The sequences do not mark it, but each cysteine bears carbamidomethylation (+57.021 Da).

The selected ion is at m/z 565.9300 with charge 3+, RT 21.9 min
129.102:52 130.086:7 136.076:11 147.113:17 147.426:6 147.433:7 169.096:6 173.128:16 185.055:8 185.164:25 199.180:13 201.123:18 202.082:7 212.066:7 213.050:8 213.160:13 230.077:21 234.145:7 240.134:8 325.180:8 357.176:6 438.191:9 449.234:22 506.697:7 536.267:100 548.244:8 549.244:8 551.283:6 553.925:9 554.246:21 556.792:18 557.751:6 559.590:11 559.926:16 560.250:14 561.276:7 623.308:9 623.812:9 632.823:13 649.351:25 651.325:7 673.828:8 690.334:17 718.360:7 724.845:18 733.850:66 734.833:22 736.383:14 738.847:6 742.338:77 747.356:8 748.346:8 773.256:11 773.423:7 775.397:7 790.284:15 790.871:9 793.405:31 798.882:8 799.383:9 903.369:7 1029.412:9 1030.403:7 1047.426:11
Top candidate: DNSDDKDLGSLSSQSK
Estimated probability: 0.90
Alternative assignments: nothing close
Mods: none
Calculated mass: 1694.7595 Da
Precursor mass error: +5.1 ppm
Neutral mass: 1694.768 Da
Peak labels:
129.102 52 y1-H2O
130.086 7 y1-NH3
136.076 11 unassigned
147.113 17 y1
147.426 6 unassigned
147.433 7 unassigned
169.096 6 unassigned
173.128 16 internal SL-CO
185.055 8 unassigned
185.164 25 unassigned
199.180 13 unassigned
201.123 18 internal SL
202.082 7 a2
212.066 7 b2-H2O
213.050 8 b2-NH3
213.160 13 unassigned
230.077 21 b2
234.145 7 y2
240.134 8 unassigned
325.180 8 y6 2+
357.176 6 unassigned
438.191 9 unassigned
449.234 22 y4
506.697 7 unassigned
536.267 100 y5
548.244 8 unassigned
549.244 8 unassigned
551.283 6 unassigned
553.925 9 unassigned
554.246 21 unassigned
556.792 18 unassigned
557.751 6 unassigned
559.590 11 unassigned
559.926 16 prec-H2O 3+
560.250 14 prec-NH3 3+
561.276 7 unassigned
623.308 9 unassigned
623.812 9 y12-H2O 2+
632.823 13 y12 2+
649.351 25 y6
651.325 7 unassigned
673.828 8 unassigned
690.334 17 y13 2+
718.360 7 unassigned
724.845 18 y14-H2O 2+
733.850 66 y14 2+
734.833 22 unassigned
736.383 14 y7
738.847 6 unassigned
742.338 77 unassigned
747.356 8 unassigned
748.346 8 unassigned
773.256 11 b7-NH3
773.423 7 unassigned
775.397 7 y8-H2O
790.284 15 b7
790.871 9 y15 2+
793.405 31 y8
798.882 8 unassigned
799.383 9 unassigned
903.369 7 b8
1029.412 9 b10-H2O
1030.403 7 b10-NH3
1047.426 11 b10

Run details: Peptide fragmentation: HCD. These are synthetic peptides, not a digest.